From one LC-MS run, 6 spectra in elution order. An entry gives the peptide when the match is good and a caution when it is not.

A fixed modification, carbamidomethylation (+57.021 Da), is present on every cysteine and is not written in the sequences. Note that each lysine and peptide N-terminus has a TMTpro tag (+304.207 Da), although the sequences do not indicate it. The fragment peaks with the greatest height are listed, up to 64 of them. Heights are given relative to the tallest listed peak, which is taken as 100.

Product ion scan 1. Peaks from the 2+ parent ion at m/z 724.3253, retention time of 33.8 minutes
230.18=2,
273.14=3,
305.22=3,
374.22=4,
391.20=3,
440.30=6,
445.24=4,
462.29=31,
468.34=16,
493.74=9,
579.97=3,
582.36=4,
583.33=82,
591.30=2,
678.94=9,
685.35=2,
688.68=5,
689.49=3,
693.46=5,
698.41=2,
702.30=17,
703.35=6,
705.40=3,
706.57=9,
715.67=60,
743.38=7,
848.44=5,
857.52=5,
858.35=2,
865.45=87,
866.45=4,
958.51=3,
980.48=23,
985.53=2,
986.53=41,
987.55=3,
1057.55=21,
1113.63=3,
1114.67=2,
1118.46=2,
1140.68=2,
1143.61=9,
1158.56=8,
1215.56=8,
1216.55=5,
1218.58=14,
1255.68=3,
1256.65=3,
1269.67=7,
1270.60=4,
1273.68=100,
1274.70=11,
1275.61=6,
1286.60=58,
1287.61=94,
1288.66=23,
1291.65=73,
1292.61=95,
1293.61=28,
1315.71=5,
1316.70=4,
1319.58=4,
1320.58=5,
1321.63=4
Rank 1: YDCNEATDR [high]
Formula: C52[13C]7H91N15[15N]2O23S; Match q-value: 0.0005; Order not fixed by the main ion series: none
Marked peaks: 273.14 [y_2-NH3], 374.22 [y_3-NH3], 391.20 [y_3], 440.30 [a_1], 445.24 [y_4-NH3], 462.29 [y_4], 468.34 [b_1], 583.33 [b_2], 591.30 [y_5], 705.40 [y_6], 715.67 [parent-H2O++], 743.38 [b_3], 848.44 [y_7-NH3], 857.52 [b_4], 858.35 [b_4 isotope], 865.45 [y_7], 866.45 [y_7 isotope], 958.51 [a_5], 980.48 [y_8], 986.53 [b_5], 987.55 [b_5 isotope], 1057.55 [b_6], 1140.68 [b_7-H2O], 1158.56 [b_7], 1255.68 [b_8-H2O], 1273.68 [b_8], 1274.70 [b_8 isotope]

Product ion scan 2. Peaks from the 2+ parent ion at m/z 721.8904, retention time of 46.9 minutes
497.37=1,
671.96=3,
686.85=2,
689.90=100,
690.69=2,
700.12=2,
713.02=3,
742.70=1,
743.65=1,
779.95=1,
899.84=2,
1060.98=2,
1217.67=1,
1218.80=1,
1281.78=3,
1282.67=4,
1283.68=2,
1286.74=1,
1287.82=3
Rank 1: M[Oxidation]YQVQAVAGR [low]
Marked peaks: 713.02 [parent-H2O++]

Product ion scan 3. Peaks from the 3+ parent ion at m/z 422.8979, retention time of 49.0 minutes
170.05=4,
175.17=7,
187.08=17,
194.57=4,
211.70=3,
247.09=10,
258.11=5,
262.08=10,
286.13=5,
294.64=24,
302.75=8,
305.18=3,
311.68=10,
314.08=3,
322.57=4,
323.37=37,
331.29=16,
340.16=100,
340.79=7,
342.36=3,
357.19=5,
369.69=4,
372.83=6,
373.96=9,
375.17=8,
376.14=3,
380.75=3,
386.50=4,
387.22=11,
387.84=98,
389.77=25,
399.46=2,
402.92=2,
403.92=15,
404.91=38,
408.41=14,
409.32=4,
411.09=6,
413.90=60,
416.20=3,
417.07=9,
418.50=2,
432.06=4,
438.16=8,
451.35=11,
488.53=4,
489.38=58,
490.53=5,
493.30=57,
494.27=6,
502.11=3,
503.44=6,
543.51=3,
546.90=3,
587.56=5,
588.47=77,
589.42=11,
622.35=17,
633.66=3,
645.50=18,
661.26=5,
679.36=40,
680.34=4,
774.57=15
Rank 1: LAVGEACSR [high]
Formula: C46[13C]7H92N14[15N]2O17S; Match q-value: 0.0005; Order not fixed by the main ion series: A6-C7
Marked peaks: 175.17 [y_1], 247.09 [y_4++], 262.08 [y_2], 311.68 [y_5++], 323.37 [b_4++], 331.29 [y_6-H2O++], 340.16 [y_6++], 387.84 [b_5++], 389.77 [y_7++], 417.07 [parent-H2O+++], 418.50 [b_1], 489.38 [b_2], 490.53 [b_2 isotope], 493.30 [y_4], 494.27 [y_4 isotope], 546.90 [b_8++], 588.47 [b_3], 589.42 [b_3 isotope], 622.35 [y_5], 645.50 [b_4], 679.36 [y_6], 680.34 [y_6 isotope], 774.57 [b_5]

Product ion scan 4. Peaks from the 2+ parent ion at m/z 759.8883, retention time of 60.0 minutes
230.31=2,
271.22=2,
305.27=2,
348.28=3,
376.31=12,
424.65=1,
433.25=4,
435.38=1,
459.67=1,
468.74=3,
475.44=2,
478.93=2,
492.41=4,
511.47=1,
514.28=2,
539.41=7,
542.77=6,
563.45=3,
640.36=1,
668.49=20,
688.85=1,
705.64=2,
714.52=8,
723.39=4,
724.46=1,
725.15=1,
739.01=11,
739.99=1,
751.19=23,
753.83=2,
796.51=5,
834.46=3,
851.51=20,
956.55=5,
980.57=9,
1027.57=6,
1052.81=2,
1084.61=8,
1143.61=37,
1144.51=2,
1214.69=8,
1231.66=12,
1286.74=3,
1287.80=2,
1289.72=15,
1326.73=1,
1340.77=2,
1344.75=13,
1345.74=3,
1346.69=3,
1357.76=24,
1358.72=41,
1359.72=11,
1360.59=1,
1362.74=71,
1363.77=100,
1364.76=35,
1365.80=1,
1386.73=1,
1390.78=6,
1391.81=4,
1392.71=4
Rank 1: AYEQCAGFLR [high]
Formula: C61[13C]7H104N16[15N]2O19S; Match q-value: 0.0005; Order not fixed by the main ion series: none
Marked peaks: 348.28 [a_1], 376.31 [b_1], 435.38 [y_3], 492.41 [y_4], 539.41 [b_2], 563.45 [y_5], 668.49 [b_3], 723.39 [y_6], 724.46 [y_6 isotope], 751.19 [parent-H2O++], 796.51 [b_4], 834.46 [y_7-NH3], 851.51 [y_7], 956.55 [b_5], 980.57 [y_8], 1027.57 [b_6], 1084.61 [b_7], 1143.61 [y_9], 1144.51 [y_9 isotope], 1214.69 [b_8-NH3], 1231.66 [b_8], 1326.73 [b_9-H2O], 1344.75 [b_9], 1345.74 [b_9 isotope]

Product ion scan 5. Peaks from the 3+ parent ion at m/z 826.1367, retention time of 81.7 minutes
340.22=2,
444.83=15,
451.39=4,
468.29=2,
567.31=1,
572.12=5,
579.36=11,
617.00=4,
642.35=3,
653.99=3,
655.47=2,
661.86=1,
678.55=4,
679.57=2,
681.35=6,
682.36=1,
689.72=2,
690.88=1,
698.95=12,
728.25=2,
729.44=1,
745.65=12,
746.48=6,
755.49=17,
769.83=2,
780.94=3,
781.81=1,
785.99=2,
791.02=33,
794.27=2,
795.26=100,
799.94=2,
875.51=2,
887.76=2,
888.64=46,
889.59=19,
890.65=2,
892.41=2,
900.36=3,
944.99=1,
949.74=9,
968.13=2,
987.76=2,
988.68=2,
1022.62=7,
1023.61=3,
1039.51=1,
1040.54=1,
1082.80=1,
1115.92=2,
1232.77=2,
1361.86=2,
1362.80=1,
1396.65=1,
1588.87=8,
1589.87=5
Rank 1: GDLGVEM[Oxidation]PLEQVPIVQK [high]
Formula: C98[13C]14H188N22[15N]4O33S; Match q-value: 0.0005; Order not fixed by the main ion series: G1-E6, P8-L9, P13-I14
Marked peaks: 444.83 [y_5++], 451.39 [y_1], 579.36 [y_2], 617.00 [b_9++], 678.55 [y_3], 679.57 [y_3 isotope], 681.35 [b_10++], 745.65 [b_11++], 795.26 [b_12++], 875.51 [b_6], 888.64 [y_5], 889.59 [y_5 isotope], 949.74 [b_15++], 1022.62 [b_7], 1023.61 [b_7 isotope], 1361.86 [b_10], 1362.80 [b_10 isotope], 1588.87 [b_12], 1589.87 [b_12 isotope]

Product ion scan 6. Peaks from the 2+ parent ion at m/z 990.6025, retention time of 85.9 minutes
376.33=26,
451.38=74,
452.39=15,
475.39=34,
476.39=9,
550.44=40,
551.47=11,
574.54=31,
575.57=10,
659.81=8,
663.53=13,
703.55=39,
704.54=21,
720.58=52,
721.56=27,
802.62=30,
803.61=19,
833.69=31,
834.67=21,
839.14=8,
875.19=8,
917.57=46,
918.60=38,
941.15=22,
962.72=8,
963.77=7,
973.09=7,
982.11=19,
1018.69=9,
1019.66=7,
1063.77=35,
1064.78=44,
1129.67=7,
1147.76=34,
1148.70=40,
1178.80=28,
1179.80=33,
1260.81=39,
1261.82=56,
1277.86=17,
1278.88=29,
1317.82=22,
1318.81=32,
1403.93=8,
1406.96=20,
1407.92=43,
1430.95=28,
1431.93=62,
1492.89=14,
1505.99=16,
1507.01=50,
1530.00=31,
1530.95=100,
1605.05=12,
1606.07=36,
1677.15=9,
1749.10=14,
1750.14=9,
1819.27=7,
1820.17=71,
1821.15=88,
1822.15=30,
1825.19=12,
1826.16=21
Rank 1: AVVEVDTELGLVK [fairly high]
Formula: C77[13C]14H156N16[15N]4O27; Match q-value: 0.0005; Order not fixed by the main ion series: none
Marked peaks: 376.33 [b_1], 451.38 [y_1], 452.39 [y_1 isotope], 475.39 [b_2], 476.39 [b_2 isotope], 550.44 [y_2], 551.47 [y_2 isotope], 574.54 [b_3], 575.57 [b_3 isotope], 663.53 [y_3], 703.55 [b_4], 704.54 [b_4 isotope], 720.58 [y_4], 721.56 [y_4 isotope], 802.62 [b_5], 803.61 [b_5 isotope], 833.69 [y_5], 834.67 [y_5 isotope], 917.57 [b_6], 962.72 [y_6], 1018.69 [b_7], 1063.77 [y_7], 1129.67 [b_8-H2O], 1147.76 [b_8], 1178.80 [y_8], 1260.81 [b_9], 1277.86 [y_9], 1317.82 [b_10], 1406.96 [y_10], 1430.95 [b_11], 1505.99 [y_11], 1530.00 [b_12], 1605.05 [y_12]

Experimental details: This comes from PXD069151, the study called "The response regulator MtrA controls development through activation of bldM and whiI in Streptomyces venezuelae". The sample was sourced from Streptomyces venezuelae. Sample conditions: strain: NRRL B-65442; material: mycelium from agar colonies; time: 5 days; mixed channels: wild type and mtrA deletion, each on MYM agar and R2YE agar; genome: NZ_CP018074.1. Proteolysis: trypsin. Instrument and fragmentation method: Orbitrap Eclipse, CID. Fragment masses are of low resolution, good to about 0.5 m/z.